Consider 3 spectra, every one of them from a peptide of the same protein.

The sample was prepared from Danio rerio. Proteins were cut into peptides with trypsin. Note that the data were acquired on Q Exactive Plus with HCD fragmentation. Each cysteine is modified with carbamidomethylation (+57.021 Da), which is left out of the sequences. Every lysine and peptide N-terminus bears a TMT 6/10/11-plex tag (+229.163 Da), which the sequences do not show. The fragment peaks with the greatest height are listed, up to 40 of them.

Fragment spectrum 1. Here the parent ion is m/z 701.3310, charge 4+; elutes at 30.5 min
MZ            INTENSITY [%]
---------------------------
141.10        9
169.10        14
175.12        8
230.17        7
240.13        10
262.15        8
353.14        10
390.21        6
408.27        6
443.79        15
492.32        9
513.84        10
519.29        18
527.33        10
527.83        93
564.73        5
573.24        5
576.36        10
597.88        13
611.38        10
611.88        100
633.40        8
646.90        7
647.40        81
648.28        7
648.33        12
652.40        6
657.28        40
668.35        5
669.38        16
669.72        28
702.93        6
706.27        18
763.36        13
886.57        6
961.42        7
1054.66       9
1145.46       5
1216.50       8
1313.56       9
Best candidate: KVEAPAPAAPAS(ph)DS(ph)EDEGSLSR
Chance of being right: 99%
Could also be: nothing close
Assignments: 141.10 internal AP-CO; 169.10 internal AP; 175.12 y1; 230.17 intact tag; 240.13 internal APA; 262.15 y2; 408.27 b3²⁺; 443.79 b4²⁺; 492.32 b5²⁺; 519.29 y5; 527.83 b6²⁺; 576.36 b7²⁺; 611.88 b8²⁺; 647.40 b9²⁺; 648.33 y6; 706.27 y13-H3PO4²⁺; 763.36 y7; 886.57 b4; 961.42 y9-H3PO4; 1054.66 b6

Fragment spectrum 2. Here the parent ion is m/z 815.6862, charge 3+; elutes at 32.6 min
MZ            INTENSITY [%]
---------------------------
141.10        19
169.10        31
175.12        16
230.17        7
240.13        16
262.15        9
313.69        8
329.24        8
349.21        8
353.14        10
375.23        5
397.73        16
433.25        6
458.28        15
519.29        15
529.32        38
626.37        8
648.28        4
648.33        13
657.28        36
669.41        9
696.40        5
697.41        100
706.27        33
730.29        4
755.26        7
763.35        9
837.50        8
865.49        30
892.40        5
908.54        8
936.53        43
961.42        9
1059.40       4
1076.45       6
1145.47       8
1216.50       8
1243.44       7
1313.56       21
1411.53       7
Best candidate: VEAPAPAAPAS(ph)DS(ph)EDEGSLSR
Chance of being right: 99%
Could also be: nothing close
Assignments: 141.10 internal AP-CO; 169.10 internal AP; 175.12 y1; 230.17 intact tag; 240.13 internal APA; 262.15 y2; 329.24 b1; 375.23 y3; 458.28 b2; 519.29 y5; 529.32 b3; 626.37 b4; 648.33 y6; 669.41 a5; 697.41 b5; 706.27 y13-H3PO4²⁺; 755.26 y13²⁺; 763.35 y7; 837.50 a7; 865.49 b7; 892.40 y8; 908.54 a8; 936.53 b8; 961.42 y9-H3PO4; 1059.40 y9; 1076.45 y10-H3PO4; 1243.44 y11-H3PO4; 1411.53 y13-H3PO4

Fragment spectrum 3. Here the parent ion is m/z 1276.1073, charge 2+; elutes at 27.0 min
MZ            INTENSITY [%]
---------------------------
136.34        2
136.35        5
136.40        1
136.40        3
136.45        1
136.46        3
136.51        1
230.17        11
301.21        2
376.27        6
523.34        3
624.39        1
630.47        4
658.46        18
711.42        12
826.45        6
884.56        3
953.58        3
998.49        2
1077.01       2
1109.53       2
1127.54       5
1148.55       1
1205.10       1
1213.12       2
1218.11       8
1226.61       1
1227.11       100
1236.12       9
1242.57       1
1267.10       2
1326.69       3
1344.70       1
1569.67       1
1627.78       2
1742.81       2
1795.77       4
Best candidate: AKPES(ph)EEDEGDDSTFK
Chance of being right: 99%
Could also be: nothing close
Assignments: 230.17 intact tag; 301.21 b1; 376.27 y1; 523.34 y2; 624.39 y3; 630.47 a2; 658.46 b2; 711.42 y4; 826.45 y5; 884.56 b4; 953.58 b5-H3PO4; 998.49 y7; 1077.01 y15-H3PO4²⁺; 1109.53 y8-H2O; 1127.54 y8; 1227.11 precursor-H3PO4²⁺; 1242.57 y9; 1267.10 precursor-H2O²⁺; 1326.69 b8-H3PO4; 1569.67 y12-H3PO4; 1627.78 b11-H3PO4; 1742.81 b12-H3PO4; 1795.77 y14-H3PO4

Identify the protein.
Eukaryotic translation initiation factor 5B (eif5b, A0A8M1QHW9).

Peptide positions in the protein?
KVEAPAPAAPASDSEDEGSLSR (129-150), VEAPAPAAPASDSEDEGSLSR (130-150), AKPESEEDEGDDSTFK (203-218).

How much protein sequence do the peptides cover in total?
They cover 38 of 1199 residues (3%).